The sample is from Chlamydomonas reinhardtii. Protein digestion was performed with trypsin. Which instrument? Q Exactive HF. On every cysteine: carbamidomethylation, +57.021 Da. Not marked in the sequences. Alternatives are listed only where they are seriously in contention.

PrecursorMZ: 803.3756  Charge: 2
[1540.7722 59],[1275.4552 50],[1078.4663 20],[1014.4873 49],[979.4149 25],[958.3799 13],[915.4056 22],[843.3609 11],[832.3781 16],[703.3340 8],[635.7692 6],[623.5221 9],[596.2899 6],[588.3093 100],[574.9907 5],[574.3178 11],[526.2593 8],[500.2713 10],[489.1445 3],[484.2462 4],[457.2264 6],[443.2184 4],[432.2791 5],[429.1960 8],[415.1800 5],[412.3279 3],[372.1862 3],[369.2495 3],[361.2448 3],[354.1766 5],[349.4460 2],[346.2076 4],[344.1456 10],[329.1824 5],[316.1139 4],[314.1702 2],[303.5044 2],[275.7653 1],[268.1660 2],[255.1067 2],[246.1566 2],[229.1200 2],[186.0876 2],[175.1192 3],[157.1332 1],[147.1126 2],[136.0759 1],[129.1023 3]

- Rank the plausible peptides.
  LAEDVVM(+15.99)EDPGSTAR (99%)

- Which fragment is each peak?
  157.1332 = a2 | 175.1192 = y1 | 246.1566 = y2 | 314.1702 = b3 | 316.1139 = int AED | 344.1456 = int EDV | 415.1800 = int AEDV | 429.1960 = b4 | 588.3093 = y6 | 703.3340 = y7 | 832.3781 = y8 | 979.4149 = y9 | 1014.4873 = y10-64 | 1078.4663 = y10

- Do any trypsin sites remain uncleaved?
  The peptide contains none.

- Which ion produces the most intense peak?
  The peak at m/z 588.3093 is y6: the last 6 residues (PGSTAR), charge 1+.